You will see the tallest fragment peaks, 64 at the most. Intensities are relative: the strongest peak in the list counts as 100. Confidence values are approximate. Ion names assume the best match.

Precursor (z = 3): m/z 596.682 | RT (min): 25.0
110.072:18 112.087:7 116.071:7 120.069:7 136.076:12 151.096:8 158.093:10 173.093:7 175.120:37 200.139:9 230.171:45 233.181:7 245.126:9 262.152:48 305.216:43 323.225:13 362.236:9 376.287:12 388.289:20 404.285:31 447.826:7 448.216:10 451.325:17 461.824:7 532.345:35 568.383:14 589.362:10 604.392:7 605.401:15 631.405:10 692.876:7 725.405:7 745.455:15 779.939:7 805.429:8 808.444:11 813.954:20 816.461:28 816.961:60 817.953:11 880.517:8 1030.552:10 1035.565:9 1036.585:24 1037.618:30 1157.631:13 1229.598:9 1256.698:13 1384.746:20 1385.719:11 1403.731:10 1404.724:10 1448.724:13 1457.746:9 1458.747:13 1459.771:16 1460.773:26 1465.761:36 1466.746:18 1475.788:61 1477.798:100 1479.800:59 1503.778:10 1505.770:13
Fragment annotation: R-NH3 immonium (112.087), Y immonium (136.076), y1-NH3 (158.093), y1 (175.120), y2-NH3 (245.126), y2 (262.152), tag ion (305.216), a1 (376.287), b1 (404.285), y4 (448.216), b2 (532.345), b3 (631.405), y9^2 (692.876), b4 (745.455), y5 (880.517), y7 (1157.631), y8 (1256.698), y9 (1384.746)
Interpretation: (tmtpro)-VQVNYK(tmtpro)GESR
Conf.: confident, 99%
Molecular formula: C66[13C]14H132N18[15N]4O23
Calculated mass: 1787.0187 Da
Cleavages seen: 8 of 9
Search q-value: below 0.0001
Order not shown by the fragments: G7-E8

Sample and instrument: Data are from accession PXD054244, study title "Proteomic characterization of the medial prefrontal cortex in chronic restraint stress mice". The sample was sourced from Mus musculus. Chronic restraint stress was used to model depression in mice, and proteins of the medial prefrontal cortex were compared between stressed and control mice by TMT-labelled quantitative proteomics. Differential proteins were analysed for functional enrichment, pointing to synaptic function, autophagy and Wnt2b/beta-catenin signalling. Experimental condition: material: medial prefrontal cortex. Enzyme: trypsin. Data acquired on Orbitrap Fusion Lumos.